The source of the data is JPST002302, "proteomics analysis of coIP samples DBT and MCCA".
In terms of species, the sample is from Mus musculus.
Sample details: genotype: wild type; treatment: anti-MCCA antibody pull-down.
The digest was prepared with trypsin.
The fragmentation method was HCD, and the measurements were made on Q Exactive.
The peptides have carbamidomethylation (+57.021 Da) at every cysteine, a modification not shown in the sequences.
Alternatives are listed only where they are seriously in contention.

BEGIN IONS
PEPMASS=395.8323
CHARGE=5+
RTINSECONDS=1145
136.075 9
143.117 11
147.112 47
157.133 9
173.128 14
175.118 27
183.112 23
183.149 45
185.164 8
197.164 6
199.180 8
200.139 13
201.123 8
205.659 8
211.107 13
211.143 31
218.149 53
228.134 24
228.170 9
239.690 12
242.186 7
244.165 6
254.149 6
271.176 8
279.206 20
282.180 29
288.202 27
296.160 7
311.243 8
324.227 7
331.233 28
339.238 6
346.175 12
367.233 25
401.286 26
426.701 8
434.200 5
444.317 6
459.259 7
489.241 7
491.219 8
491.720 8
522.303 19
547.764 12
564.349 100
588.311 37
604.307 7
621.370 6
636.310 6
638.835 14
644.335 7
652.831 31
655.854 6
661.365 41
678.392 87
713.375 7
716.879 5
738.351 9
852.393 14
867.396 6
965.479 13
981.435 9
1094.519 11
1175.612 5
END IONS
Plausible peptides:
1. VKPLLNSIRHEDELLAK, probability 90%
Formula: C88H151N25O26
Monoisotopic mass: 1974.1262 Da
Share of listed intensity explained: 18%
Cleavages seen: 6 of 16
Protein: Myosin-9 (Myh9, Q8VDD5)
Peak identities: 147.11 [y1] | 200.14 [y2-H2O] | 201.12 [y2-NH3] | 211.14 [b2-NH3] | 218.15 [y2] | 228.17 [b2] | 331.23 [y3] | 444.32 [y4] | 655.85 [y11++]